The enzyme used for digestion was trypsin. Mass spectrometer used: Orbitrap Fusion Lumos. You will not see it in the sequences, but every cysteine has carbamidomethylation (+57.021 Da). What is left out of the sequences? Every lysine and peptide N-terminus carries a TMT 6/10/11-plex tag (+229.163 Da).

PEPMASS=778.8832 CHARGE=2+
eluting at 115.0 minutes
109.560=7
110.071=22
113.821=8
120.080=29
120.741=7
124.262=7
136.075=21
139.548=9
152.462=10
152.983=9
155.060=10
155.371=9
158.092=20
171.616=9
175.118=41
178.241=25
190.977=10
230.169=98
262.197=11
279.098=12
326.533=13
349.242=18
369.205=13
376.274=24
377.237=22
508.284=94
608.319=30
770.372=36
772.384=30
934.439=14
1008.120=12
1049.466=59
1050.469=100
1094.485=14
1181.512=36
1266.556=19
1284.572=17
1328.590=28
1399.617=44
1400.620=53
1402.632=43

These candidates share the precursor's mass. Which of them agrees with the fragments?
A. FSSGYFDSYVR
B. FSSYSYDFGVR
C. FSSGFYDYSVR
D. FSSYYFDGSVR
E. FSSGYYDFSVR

The answer is E. Matched b and y ions: 3 for A, 2 for B, 3 for C, 2 for D and 6 for E.

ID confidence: very high
Peak identities:
imm(F) 120.080
imm(Y) 136.075
y1-NH3 158.092
y1 175.118
intact tag 230.169
a1 349.242
b1 377.237
y4 508.284
b4 608.319
precursor-NH3^2 770.372
b6 934.439
b7 1049.466